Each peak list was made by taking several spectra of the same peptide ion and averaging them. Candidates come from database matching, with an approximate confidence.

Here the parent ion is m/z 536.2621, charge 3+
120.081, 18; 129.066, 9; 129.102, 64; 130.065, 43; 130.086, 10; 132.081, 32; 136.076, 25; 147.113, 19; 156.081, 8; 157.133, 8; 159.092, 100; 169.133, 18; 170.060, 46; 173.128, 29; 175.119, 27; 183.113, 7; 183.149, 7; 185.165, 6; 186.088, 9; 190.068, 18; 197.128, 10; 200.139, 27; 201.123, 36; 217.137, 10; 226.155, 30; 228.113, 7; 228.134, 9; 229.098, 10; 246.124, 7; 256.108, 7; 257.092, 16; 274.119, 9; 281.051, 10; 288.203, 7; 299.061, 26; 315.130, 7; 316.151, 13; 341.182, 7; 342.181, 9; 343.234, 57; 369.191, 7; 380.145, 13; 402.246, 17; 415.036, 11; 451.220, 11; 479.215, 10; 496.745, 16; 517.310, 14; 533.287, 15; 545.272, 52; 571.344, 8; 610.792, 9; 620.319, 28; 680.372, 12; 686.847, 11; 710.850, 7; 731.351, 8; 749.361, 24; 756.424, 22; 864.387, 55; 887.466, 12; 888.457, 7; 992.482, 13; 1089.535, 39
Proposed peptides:
  WSLMPKDESMNIR [very high]
Cleavages seen: 12 of 12; From protein: NADH-quinone oxidoreductase subunit F (nuoF, P31979); Species: Escherichia coli
Assigned peaks: 159.09 [immonium W], 175.12 [y1], 246.12 [a2], 256.11 [b2-H2O], 274.12 [b2], 288.20 [y2], 341.18 [internal PKD], 342.18 [internal LMP], 369.19 [b3-H2O], 402.25 [y3], 496.75 [y8++], 533.29 [y4], 545.27 [y9++], 610.79 [y10++], 620.32 [y5], 710.85 [y12++], 731.35 [y6-H2O], 749.36 [y6], 864.39 [y7], 992.48 [y8], 1089.54 [y9]

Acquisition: The sample was taken from Escherichia coli. Fragmentation was carried out by HCD.